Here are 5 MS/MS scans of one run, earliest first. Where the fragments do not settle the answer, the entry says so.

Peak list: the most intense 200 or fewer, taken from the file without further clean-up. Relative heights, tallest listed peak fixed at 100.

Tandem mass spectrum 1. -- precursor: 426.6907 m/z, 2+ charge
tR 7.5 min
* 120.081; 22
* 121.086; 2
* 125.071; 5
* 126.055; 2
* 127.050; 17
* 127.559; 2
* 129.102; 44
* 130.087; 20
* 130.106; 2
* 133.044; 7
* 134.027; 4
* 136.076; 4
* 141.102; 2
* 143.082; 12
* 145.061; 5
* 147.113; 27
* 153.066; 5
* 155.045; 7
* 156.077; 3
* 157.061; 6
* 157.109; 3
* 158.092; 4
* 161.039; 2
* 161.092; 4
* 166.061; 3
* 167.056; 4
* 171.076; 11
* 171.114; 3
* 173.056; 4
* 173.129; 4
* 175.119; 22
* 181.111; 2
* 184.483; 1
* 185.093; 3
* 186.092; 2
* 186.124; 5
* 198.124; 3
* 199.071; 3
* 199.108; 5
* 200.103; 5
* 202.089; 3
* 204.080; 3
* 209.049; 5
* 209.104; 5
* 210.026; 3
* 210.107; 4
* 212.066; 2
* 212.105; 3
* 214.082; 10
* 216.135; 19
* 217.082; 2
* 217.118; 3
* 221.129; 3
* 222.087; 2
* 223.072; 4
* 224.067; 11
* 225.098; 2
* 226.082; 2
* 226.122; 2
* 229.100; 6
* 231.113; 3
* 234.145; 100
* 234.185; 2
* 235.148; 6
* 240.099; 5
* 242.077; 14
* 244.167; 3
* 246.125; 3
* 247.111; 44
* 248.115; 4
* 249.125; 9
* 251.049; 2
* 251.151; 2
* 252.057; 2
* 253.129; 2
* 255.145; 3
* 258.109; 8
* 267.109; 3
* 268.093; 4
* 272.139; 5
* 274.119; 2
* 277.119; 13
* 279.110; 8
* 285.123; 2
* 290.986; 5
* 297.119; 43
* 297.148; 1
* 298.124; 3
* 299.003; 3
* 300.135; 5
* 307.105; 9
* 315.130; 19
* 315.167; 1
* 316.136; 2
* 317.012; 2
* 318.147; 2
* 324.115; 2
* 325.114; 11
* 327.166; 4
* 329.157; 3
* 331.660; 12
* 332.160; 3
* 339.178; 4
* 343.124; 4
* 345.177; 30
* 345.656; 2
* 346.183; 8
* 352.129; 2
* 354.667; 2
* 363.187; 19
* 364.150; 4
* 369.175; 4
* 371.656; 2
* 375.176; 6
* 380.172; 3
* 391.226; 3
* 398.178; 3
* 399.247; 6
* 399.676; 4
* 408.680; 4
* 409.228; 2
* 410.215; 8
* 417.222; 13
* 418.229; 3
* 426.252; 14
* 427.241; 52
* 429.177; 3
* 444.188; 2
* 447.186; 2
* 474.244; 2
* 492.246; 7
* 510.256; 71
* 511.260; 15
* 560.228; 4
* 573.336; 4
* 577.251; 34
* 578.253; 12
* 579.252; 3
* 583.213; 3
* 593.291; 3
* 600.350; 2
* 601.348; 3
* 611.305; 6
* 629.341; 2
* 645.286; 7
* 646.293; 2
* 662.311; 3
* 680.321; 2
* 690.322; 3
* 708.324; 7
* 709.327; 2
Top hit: GDS[Dehydrated]TFESK [60%]; or GD[Dehydrated]STFESK [25%]
The doubt is over which residue is modified.
Protein match: Fibrinogen alpha chain (FGA, P02671)
Peak assignments, assuming the first:
147.11 y(1)
234.15 y(2)
363.19 y(3)
510.26 y(4)
611.31 y(5)
680.32 y(6)
398.18 y(7)(2+)
173.06 b(2)
242.08 b(3)
343.12 b(4)
129.10 y(1)-H2O
130.09 y(1)-NH3
216.14 y(2)-H2O
217.12 y(2)-NH3
345.18 y(3)-H2O
492.25 y(4)-H2O
593.29 y(5)-H2O
297.15 y(5)-H2O(2+)
662.31 y(6)-H2O
331.66 y(6)-H2O(2+)
155.05 b(2)-H2O
224.07 b(3)-H2O
325.11 b(4)-H2O
145.06 a(2)
214.08 a(3)
315.13 a(4)
143.08 internal S[Dehydrated]T-CO
153.07 internal S[Dehydrated]T-H2O
171.08 internal S[Dehydrated]T
199.07 internal ES-H2O
217.08 internal ES
221.13 internal TF-CO
231.11 internal TF-H2O
249.13 internal TF
277.12 internal FE
300.14 internal S[Dehydrated]TF-H2O
318.15 internal S[Dehydrated]TF
364.15 internal FES
447.19 internal S[Dehydrated]TFE
120.08 imm. F
121.09 imm. F M+1
130.11 y(1)-H2O M+1
235.15 y(2) M+1
316.14 a(4) M+1
332.16 y(6)-H2O(2+) M+1
346.18 y(3)-H2O M+1
511.26 y(4) M+1

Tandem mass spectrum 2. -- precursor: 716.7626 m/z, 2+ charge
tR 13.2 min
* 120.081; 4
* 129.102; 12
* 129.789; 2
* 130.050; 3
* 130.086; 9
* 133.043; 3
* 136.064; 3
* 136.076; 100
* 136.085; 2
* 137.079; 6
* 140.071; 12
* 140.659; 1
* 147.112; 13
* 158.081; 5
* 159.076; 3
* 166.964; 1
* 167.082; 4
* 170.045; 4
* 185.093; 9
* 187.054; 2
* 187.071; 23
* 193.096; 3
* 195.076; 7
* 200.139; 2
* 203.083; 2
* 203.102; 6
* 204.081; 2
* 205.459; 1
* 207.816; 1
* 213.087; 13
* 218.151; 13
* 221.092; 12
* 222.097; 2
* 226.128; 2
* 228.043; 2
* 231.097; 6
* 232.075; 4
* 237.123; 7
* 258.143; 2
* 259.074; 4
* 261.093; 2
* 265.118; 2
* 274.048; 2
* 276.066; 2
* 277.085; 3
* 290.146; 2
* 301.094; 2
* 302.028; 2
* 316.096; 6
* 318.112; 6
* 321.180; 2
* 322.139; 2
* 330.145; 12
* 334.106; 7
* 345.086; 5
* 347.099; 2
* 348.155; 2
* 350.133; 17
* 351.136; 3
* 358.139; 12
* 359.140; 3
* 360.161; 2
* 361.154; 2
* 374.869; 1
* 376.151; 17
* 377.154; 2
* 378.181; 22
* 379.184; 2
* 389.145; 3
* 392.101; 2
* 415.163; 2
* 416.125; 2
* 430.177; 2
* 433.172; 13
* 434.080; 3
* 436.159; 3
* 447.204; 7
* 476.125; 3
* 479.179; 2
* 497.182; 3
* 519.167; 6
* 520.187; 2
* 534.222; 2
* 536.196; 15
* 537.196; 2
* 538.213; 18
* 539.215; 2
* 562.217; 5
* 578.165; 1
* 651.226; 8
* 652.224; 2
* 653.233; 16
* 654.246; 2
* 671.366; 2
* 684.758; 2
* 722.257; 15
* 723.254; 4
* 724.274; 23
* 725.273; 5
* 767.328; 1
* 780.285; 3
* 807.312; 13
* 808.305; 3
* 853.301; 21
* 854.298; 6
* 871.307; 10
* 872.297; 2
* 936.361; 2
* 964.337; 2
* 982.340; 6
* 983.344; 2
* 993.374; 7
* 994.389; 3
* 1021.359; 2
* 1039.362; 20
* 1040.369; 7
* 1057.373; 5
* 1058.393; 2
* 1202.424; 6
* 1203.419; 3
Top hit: ETYGE[Dehydrated]M[Oxidation]ADC[Carbamidomethyl]C[Carbamidomethyl]AK [85%]
Bond coverage: 10 of 11 | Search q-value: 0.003 | Protein match: Albumin (ALB, P02768)
Peak assignments:
147.11 y(1)
218.15 y(2)
378.18 y(3)
538.21 y(4)
653.23 y(5)
724.27 y(6)
871.31 y(7)
436.16 y(7)(2+)
982.34 y(8)
1039.36 y(9)
520.19 y(9)(2+)
1202.42 y(10)
231.10 b(2)
562.22 b(5)
780.29 b(7)
129.10 y(1)-H2O
130.09 y(1)-NH3
200.14 y(2)-H2O
361.15 y(3)-NH3
807.31 y(7)-CH4SO
853.30 y(7)-H2O
964.34 y(8)-H2O
1021.36 y(9)-H2O
213.09 b(2)-H2O
376.15 b(3)-H2O
433.17 b(4)-H2O
203.10 a(2)
534.22 a(5)
684.76 parent-CH4SO(2+)
159.08 internal AD-CO
187.07 internal AD
193.10 internal YG-CO
204.08 internal C[Carbamidomethyl]A-CO
221.09 internal YG
232.08 internal C[Carbamidomethyl]A
237.12 internal TY-CO
259.07 internal E[Dehydrated]M[Oxidation]
265.12 internal TY
276.07 internal DC[Carbamidomethyl]
316.10 internal GE[Dehydrated]M[Oxidation]
322.14 internal TYG
334.11 internal M[Oxidation]AD
347.10 internal ADC[Carbamidomethyl]
133.04 imm. C(cam)
136.08 imm. Y
137.08 imm. Y M+1
222.10 internal YG M+1
377.15 b(3)-H2O M+1
379.18 y(3) M+1
539.22 y(4) M+1
725.27 y(6) M+1
854.30 y(7)-H2O M+1
983.34 y(8) M+1
1040.37 y(9) M+1
1203.42 y(10) M+1

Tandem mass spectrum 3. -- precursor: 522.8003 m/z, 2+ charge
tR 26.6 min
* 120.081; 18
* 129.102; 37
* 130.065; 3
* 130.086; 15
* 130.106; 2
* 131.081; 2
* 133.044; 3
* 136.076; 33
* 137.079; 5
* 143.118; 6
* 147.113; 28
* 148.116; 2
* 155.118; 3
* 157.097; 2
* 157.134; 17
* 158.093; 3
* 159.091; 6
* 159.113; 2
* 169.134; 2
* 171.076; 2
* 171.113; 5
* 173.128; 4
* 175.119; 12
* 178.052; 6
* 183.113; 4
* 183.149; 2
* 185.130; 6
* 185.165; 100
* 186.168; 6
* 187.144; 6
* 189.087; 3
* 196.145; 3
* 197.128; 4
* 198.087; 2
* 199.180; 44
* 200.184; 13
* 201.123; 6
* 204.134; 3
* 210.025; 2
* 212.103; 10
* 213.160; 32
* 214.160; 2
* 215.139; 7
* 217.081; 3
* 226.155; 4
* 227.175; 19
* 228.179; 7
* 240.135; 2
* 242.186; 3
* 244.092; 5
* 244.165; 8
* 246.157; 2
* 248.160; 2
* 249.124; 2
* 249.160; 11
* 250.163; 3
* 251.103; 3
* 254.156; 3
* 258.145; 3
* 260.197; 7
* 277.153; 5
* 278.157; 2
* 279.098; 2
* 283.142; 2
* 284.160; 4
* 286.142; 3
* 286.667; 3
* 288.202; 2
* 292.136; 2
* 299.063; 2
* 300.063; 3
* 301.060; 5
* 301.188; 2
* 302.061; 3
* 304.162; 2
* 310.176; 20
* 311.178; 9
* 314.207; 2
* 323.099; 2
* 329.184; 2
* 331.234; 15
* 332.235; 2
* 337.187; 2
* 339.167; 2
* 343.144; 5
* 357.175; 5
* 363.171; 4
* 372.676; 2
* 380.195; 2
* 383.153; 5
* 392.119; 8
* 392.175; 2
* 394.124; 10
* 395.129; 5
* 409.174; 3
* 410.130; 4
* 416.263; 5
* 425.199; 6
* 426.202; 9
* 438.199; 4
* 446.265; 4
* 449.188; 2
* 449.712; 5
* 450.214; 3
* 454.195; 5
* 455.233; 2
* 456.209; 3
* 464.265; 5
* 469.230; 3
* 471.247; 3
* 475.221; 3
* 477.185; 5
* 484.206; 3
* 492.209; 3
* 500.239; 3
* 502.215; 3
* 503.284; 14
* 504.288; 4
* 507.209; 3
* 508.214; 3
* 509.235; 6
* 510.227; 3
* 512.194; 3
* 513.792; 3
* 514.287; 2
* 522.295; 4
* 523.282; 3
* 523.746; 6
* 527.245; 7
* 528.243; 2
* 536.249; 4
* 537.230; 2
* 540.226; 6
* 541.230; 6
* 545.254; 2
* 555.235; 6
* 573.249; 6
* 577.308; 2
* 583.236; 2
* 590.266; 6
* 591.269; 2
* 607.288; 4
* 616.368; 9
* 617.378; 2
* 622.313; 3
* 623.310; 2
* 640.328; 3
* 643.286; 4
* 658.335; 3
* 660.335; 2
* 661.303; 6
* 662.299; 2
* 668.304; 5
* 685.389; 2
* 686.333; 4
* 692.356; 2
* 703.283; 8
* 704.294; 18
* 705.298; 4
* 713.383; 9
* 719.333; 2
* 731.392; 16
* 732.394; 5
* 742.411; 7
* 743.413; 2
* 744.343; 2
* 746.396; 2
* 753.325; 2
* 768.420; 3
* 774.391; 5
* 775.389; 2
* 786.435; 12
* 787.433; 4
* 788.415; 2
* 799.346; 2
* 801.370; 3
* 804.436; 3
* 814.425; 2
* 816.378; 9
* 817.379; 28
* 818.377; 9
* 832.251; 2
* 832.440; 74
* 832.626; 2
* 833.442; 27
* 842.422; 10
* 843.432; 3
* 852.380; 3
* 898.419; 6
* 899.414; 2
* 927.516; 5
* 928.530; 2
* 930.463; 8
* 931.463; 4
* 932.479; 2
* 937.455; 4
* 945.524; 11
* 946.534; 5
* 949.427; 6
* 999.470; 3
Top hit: VLTS[Formyl]LGDAIK [90%]
Bond coverage: 9 of 9 | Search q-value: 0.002 | Protein match: Hemoglobin subunit gamma-2 (HBG2, P69892)
Peak assignments:
147.11 y(1)
260.20 y(2)
331.23 y(3)
446.27 y(4)
503.28 y(5)
616.37 y(6)
731.39 y(7)
832.44 y(8)
945.52 y(9)
213.16 b(2)
314.21 b(3)
129.10 y(1)-H2O
130.09 y(1)-NH3
242.19 y(2)-H2O
713.38 y(7)-H2O
814.43 y(8)-H2O
927.52 y(9)-H2O
464.27 y(9)-H2O(2+)
185.17 a(2)
513.79 parent-H2O(2+)
514.29 parent-NH3(2+)
244.09 internal GDA
286.14 internal S[Formyl]LG
357.18 internal LGDA
130.11 y(1)-H2O M+1
148.12 y(1) M+1
186.17 a(2) M+1
214.16 b(2) M+1
332.24 y(3) M+1
504.29 y(5) M+1
732.39 y(7) M+1
833.44 y(8) M+1
946.53 y(9) M+1

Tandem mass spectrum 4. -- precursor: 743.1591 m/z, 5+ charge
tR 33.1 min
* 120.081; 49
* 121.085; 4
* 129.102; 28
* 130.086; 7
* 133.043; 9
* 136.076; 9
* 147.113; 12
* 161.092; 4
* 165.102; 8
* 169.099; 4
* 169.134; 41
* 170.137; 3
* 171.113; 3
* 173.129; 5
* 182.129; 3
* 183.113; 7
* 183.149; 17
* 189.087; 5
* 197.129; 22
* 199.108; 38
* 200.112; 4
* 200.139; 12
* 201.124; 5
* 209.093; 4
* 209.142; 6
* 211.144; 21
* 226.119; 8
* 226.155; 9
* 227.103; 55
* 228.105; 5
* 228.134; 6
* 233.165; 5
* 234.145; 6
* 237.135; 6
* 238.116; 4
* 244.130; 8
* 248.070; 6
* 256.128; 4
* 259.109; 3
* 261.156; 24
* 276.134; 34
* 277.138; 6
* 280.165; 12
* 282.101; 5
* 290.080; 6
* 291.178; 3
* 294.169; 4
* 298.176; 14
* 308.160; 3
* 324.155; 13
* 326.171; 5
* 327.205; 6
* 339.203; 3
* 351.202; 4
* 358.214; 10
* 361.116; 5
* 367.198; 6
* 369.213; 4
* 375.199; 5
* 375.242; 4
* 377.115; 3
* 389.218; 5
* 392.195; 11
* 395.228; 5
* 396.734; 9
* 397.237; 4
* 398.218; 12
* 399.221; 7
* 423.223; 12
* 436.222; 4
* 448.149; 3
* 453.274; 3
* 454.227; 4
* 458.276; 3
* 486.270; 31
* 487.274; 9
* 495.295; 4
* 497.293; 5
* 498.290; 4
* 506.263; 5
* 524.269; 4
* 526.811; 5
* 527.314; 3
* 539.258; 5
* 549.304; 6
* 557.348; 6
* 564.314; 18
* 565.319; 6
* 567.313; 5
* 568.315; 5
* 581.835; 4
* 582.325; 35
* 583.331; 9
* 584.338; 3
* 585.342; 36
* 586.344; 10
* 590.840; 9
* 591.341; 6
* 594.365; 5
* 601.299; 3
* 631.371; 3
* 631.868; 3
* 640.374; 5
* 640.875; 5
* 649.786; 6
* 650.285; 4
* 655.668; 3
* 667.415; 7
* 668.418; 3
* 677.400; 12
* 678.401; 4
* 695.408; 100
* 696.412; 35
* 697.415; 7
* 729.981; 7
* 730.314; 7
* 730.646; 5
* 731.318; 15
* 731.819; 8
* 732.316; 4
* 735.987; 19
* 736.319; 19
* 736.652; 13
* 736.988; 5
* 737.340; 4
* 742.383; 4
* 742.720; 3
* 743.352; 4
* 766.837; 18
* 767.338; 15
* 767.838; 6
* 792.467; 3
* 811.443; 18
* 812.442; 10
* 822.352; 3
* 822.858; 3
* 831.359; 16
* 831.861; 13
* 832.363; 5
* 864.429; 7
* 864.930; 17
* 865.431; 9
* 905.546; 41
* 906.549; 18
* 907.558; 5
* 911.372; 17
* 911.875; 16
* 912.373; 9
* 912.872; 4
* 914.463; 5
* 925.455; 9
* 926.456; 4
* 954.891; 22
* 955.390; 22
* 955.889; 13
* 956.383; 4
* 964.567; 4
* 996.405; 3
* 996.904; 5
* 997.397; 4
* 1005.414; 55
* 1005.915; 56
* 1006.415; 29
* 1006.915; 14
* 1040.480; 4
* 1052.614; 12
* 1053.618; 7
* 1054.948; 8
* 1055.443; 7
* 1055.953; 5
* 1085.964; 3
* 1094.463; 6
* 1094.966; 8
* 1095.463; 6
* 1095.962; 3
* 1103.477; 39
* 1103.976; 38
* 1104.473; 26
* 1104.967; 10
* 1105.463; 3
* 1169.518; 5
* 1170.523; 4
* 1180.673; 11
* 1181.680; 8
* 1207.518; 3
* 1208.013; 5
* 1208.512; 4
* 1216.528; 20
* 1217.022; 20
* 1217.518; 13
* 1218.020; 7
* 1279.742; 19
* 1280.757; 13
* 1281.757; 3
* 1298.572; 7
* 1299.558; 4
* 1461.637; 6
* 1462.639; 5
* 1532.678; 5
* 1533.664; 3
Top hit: KPTPASIPLFQVPEPVTSC[Carbamidomethyl]EAYEEDRETFMNK with an M+1 precursor [99%]
Bond coverage: 25 of 31 | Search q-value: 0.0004 | Protein match: Alpha-fetoprotein (AFP, P02771)
Peak assignments:
147.11 y(1)
261.16 y(2)
392.20 y(3)
925.46 y(7)
1040.48 y(8)
1169.52 y(9)
1298.57 y(10)
649.79 y(10)(2+)
1461.64 y(11)
731.32 y(11)(2+)
1532.68 y(12)
766.84 y(12)(2+)
831.36 y(13)(2+)
911.37 y(14)(2+)
954.89 y(15)(2+)
1005.41 y(16)(2+)
1054.95 y(17)(2+)
1103.48 y(18)(2+)
735.99 y(18)(3+)
1216.53 y(20)(2+)
226.16 b(2)
327.21 b(3)
495.30 b(5)
582.33 b(6)
695.41 b(7)
792.47 b(8)
396.73 b(8)(2+)
905.55 b(9)
453.27 b(9)(2+)
1052.61 b(10)
526.81 b(10)(2+)
1180.67 b(11)
590.84 b(11)(2+)
1279.74 b(12)
640.37 b(12)(2+)
129.10 y(1)-H2O
130.09 y(1)-NH3
244.13 y(2)-NH3
454.23 y(7)-H2O(2+)
822.35 y(13)-H2O(2+)
996.41 y(16)-H2O(2+)
996.90 y(16)-NH3(2+)
1094.46 y(18)-H2O(2+)
1207.52 y(20)-H2O(2+)
1208.01 y(20)-NH3(2+)
564.31 b(6)-H2O
677.40 b(7)-H2O
339.20 b(7)-H2O(2+)
581.84 b(11)-H2O(2+)
631.37 b(12)-H2O(2+)
667.42 a(7)
161.09 internal TS-CO
169.10 internal PA
169.13 internal VP-CO
171.11 internal PT-CO
173.13 internal SI-CO
183.11 internal SI-H2O
183.15 internal IP-CO
189.09 internal TS
197.13 internal VP
199.11 internal PT
200.14 internal QV-CO
201.12 internal SI
209.09 internal PE-H2O
211.14 internal IP
227.10 internal PE
228.13 internal QV
248.07 internal SC[Carbamidomethyl]
256.13 internal PAS
276.13 internal FQ
280.17 internal SIP-H2O
290.08 internal C[Carbamidomethyl]E
298.18 internal SIP
308.16 internal VPE-H2O
324.16 internal PEP
326.17 internal VPE
358.21 internal PLF
361.12 internal C[Carbamidomethyl]EA
367.20 internal PTPA
369.21 internal PASI
377.12 internal SC[Carbamidomethyl]E
389.22 internal LFQ
423.22 internal VPEP
448.15 internal SC[Carbamidomethyl]EA
486.27 internal PLFQ
524.27 internal PEPVT
567.31 internal PTPASI
585.34 internal PLFQV
120.08 imm. F
133.04 imm. C(cam)
136.08 imm. Y
121.09 imm. F M+1
170.14 internal VP-CO M+1
200.11 internal PT M+1
228.11 internal PE M+1
277.14 internal FQ M+1
397.24 b(8)(2+) M+1
487.27 internal PLFQ M+1
527.31 b(10)(2+) M+1
565.32 b(6)-H2O M+1
568.32 internal PTPASI M+1
583.33 b(6) M+1
584.34 b(6) M+2
586.34 internal PLFQV M+1
591.34 b(11)(2+) M+1
631.87 b(12)-H2O(2+) M+1
640.88 b(12)(2+) M+1
650.29 y(10)(2+) M+1
668.42 a(7) M+1
678.40 b(7)-H2O M+1
696.41 b(7) M+1
697.42 b(7) M+2
731.82 y(11)(2+) M+1
732.32 y(11)(2+) M+2
736.32 y(18)(3+) M+1
736.65 y(18)(3+) M+2
736.99 y(18)(3+) M+3
767.34 y(12)(2+) M+1
767.84 y(12)(2+) M+2
822.86 y(13)-H2O(2+) M+1
831.86 y(13)(2+) M+1
832.36 y(13)(2+) M+2
906.55 b(9) M+1
907.56 b(9) M+2
911.88 y(14)(2+) M+1
912.37 y(14)(2+) M+2
912.87 y(14)(2+) M+3
926.46 y(7) M+1
955.39 y(15)(2+) M+1
955.89 y(15)(2+) M+2
956.38 y(15)(2+) M+3
997.40 y(16)-NH3(2+) M+1
1005.92 y(16)(2+) M+1
1006.42 y(16)(2+) M+2
1006.92 y(16)(2+) M+3
1053.62 b(10) M+1
1055.44 y(17)(2+) M+1
1055.95 y(17)(2+) M+2
1094.97 y(18)-H2O(2+) M+1
1095.46 y(18)-H2O(2+) M+2
1095.96 y(18)-H2O(2+) M+3
1103.98 y(18)(2+) M+1
1104.47 y(18)(2+) M+2
1104.97 y(18)(2+) M+3
1170.52 y(9) M+1
1181.68 b(11) M+1
1208.51 y(20)-NH3(2+) M+1
1217.02 y(20)(2+) M+1
1217.52 y(20)(2+) M+2
1218.02 y(20)(2+) M+3
1462.64 y(11) M+1

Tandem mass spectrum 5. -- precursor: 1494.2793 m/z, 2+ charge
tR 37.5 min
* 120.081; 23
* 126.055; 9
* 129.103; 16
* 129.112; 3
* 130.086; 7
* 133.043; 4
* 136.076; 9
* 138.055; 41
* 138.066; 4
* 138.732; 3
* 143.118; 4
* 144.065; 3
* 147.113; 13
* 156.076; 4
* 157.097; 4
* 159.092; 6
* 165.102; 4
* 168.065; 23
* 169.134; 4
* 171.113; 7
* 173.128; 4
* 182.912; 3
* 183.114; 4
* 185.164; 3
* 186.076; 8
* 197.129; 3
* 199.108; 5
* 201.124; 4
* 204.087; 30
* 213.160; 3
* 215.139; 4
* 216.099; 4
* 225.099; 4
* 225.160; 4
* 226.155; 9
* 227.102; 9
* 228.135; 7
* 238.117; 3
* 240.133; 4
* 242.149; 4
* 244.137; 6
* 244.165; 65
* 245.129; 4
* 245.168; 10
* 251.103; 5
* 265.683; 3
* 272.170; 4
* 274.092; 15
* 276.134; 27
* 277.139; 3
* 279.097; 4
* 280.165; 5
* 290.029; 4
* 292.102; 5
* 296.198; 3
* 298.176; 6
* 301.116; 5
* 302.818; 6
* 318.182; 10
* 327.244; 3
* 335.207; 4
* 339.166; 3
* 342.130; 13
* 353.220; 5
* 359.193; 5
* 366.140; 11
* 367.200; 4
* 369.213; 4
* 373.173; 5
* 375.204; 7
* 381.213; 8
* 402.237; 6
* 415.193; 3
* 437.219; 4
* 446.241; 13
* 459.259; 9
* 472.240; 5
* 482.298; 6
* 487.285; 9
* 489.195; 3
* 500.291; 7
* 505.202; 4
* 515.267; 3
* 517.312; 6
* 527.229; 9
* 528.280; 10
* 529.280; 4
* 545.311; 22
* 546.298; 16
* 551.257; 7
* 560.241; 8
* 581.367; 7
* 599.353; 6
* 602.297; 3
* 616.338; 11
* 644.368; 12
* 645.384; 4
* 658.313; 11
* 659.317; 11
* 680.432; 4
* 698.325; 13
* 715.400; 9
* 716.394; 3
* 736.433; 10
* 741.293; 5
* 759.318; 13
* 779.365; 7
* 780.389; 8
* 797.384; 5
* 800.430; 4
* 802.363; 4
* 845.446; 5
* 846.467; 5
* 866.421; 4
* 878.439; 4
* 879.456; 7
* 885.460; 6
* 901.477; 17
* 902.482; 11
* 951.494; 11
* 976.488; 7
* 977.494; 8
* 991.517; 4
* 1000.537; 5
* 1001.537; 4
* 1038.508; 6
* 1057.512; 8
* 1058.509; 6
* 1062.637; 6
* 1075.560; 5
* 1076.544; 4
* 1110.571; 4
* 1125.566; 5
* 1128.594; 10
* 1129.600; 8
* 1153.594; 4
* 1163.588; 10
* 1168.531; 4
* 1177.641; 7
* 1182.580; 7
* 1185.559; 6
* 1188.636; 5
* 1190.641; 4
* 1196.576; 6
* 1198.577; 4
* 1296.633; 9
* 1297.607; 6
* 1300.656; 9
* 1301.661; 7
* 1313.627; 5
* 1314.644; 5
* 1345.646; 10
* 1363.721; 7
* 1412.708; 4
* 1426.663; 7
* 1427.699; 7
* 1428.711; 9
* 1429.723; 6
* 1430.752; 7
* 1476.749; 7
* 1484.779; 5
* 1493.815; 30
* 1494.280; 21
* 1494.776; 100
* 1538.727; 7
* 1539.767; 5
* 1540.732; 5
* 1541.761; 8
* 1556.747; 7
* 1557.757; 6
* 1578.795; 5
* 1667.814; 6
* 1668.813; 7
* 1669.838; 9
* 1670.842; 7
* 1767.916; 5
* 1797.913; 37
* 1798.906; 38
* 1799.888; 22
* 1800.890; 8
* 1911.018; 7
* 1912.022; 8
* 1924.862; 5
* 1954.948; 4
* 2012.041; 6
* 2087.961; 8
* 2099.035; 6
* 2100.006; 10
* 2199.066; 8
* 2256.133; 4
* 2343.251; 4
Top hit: GLFQVVSGGMVLQLQQGDQVWVEKDPK with an M+2 precursor [99%]
Bond coverage: 22 of 26 | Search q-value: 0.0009 | Protein match: Complement C1q subcomponent subunit A (C1QA, P02745)
Peak assignments:
147.11 y(1)
244.17 y(2)
359.19 y(3)
487.29 y(4)
616.34 y(5)
715.40 y(6)
901.48 y(7)
1000.54 y(8)
1128.59 y(9)
1300.66 y(11)
1428.71 y(12)
1556.75 y(13)
1669.84 y(14)
1797.91 y(15)
1911.02 y(16)
171.11 b(2)
318.18 b(3)
446.24 b(4)
545.31 b(5)
644.37 b(6)
845.45 b(9)
976.49 b(10)
1075.56 b(11)
1188.64 b(12)
129.10 y(1)-H2O
130.09 y(1)-NH3
226.16 y(2)-H2O
1539.77 y(13)-NH3
528.28 b(5)-NH3
143.12 a(2)
517.31 a(5)
1484.78 parent-NH3(2+)
301.12 internal QGD
373.17 internal EKD
375.20 internal FQV
472.24 internal VEKD
120.08 imm. F
159.09 imm. W
245.17 y(2) M+1
529.28 b(5)-NH3 M+1
902.48 y(7) M+1
977.49 b(10) M+1
1001.54 y(8) M+1
1129.60 y(9) M+1
1301.66 y(11) M+1
1429.72 y(12) M+1
1557.76 y(13) M+1
1670.84 y(14) M+1
1798.91 y(15) M+1
1912.02 y(16) M+1

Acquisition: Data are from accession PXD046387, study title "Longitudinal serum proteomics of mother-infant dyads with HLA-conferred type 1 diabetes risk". Origin (species): Homo sapiens. Serum diluted in 8 M urea, reduced (DTT), alkylated (IAA), trypsin digested, SepPak desalted; 500 ng on EASY-nLC 1200 with 40 cm C18 column, Q Exactive HF, data-dependent top-15 HCD. Recorded for this sample: material: cord blood serum; clinical group: HLA-conferred type 1 diabetes risk; time: birth. The digesting enzyme was trypsin. Note that the data were acquired on Q Exactive HF with HCD fragmentation.